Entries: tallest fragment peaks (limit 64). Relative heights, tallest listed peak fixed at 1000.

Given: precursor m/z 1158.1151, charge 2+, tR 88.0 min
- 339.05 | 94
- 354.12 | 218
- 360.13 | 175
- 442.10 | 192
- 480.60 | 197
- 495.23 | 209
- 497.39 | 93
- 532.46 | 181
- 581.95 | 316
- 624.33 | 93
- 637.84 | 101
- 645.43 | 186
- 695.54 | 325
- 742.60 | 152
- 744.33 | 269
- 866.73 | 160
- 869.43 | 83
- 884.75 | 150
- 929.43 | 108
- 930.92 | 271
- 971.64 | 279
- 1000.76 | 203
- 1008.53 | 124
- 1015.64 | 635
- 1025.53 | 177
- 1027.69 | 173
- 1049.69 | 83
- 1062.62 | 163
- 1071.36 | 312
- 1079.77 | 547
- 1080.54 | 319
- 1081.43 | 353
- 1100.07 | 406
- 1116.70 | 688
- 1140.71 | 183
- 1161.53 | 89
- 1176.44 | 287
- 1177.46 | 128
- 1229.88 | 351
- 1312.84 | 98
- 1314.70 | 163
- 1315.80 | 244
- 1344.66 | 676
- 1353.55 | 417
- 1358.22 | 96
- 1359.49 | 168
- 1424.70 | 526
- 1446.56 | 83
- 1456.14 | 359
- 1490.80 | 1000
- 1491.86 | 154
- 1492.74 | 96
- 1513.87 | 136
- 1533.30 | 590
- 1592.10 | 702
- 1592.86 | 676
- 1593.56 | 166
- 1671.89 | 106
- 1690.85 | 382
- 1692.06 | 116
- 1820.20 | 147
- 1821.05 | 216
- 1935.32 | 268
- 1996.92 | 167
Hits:
- GVPQIEVTFDIDAN[+0.9840]GILNVTAK	85%
PTMs: deamidation on N14 | Theoretical neutral mass: 2314.2056 Da | Mass error: +4.3 ppm | Intensity explained: 23% | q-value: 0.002 | Precursor neutral mass: 2314.216 Da
Interpreted peaks:
- 339.05 | 94 <unknown>
- 354.12 | 218 <unknown>
- 360.13 | 175 <unknown>
- 442.10 | 192 <unknown>
- 480.60 | 197 <unknown>
- 495.23 | 209 <b5>
- 497.39 | 93 <unknown>
- 532.46 | 181 <y5>
- 581.95 | 316 <unknown>
- 624.33 | 93 <b6>
- 637.84 | 101 <unknown>
- 645.43 | 186 <y6>
- 695.54 | 325 <a7>
- 742.60 | 152 <unknown>
- 744.33 | 269 <unknown>
- 866.73 | 160 <unknown>
- 869.43 | 83 <unknown>
- 884.75 | 150 <unknown>
- 929.43 | 108 <unknown>
- 930.92 | 271 <unknown>
- 971.64 | 279 <b9>
- 1000.76 | 203 <unknown>
- 1008.53 | 124 <unknown>
- 1015.64 | 635 <unknown>
- 1025.53 | 177 <unknown>
- 1027.69 | 173 <unknown>
- 1049.69 | 83 <unknown>
- 1062.62 | 163 <unknown>
- 1071.36 | 312 <y20-H2O 2+>
- 1079.77 | 547 <unknown>
- 1080.54 | 319 <unknown>
- 1081.43 | 353 <unknown>
- 1100.07 | 406 <unknown>
- 1116.70 | 688 <y11>
- 1140.71 | 183 <unknown>
- 1161.53 | 89 <unknown>
- 1176.44 | 287 <unknown>
- 1177.46 | 128 <unknown>
- 1229.88 | 351 <y12>
- 1312.84 | 98 <unknown>
- 1314.70 | 163 <b12>
- 1315.80 | 244 <unknown>
- 1344.66 | 676 <y13>
- 1353.55 | 417 <unknown>
- 1358.22 | 96 <unknown>
- 1359.49 | 168 <unknown>
- 1424.70 | 526 <unknown>
- 1446.56 | 83 <unknown>
- 1456.14 | 359 <unknown>
- 1490.80 | 1000 <unknown>
- 1491.86 | 154 <unknown>
- 1492.74 | 96 <unknown>
- 1513.87 | 136 <unknown>
- 1533.30 | 590 <unknown>
- 1592.10 | 702 <unknown>
- 1592.86 | 676 <unknown>
- 1593.56 | 166 <unknown>
- 1671.89 | 106 <unknown>
- 1690.85 | 382 <unknown>
- 1692.06 | 116 <unknown>
- 1820.20 | 147 <unknown>
- 1821.05 | 216 <y17>
- 1935.32 | 268 <unknown>
- 1996.92 | 167 <b19>

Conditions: Source species: Granulicella sp. Sample conditions: strain: WH15; genome: CP042596; material: cells (cytosolic protein extract); time: day 4 of growth; medium: PSYL5 medium. Protease for the digest: trypsin. Tandem mass spectra were obtained on LTQ Orbitrap Velos by means of CID fragmentation. Expect fragment mass errors of up to 0.5 m/z.